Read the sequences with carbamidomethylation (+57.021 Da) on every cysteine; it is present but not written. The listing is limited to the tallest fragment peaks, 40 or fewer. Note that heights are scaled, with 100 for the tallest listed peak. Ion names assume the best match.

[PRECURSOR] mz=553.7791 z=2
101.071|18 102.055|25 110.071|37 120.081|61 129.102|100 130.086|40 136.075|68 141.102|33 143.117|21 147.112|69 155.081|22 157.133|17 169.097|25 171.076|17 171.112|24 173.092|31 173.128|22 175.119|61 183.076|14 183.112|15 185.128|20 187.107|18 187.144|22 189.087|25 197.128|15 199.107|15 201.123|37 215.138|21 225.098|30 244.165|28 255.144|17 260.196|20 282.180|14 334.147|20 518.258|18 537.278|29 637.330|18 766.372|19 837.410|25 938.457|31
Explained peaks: 175.119 y1; 637.330 y5; 766.372 y6; 837.410 y7; 938.457 y8; 518.258 y9++; 169.097 b2; 141.102 a2; 102.055 Imm-E; 120.081 Imm-F
Proposed peptide: APTAQ(deam)VESFR [very high, 99%]
PTMs: deamidation on Q5
Calculated monoisotopic mass: 1105.5404 Da
Error: +2.9 ppm
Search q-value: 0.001
Source protein: Tenascin (TNC, P24821)
Species: Homo sapiens
Neutral mass: 1105.544 Da
Residues whose order the peaks leave open: V6-F9

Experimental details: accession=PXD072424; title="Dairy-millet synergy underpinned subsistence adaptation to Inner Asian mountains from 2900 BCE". Origin (species): Homo sapiens. Experimental condition: material: dental calculus; extract: EDTA demineralization, FASP tryptic digest. The protease used was trypsin. MS instrument: Q Exactive HF.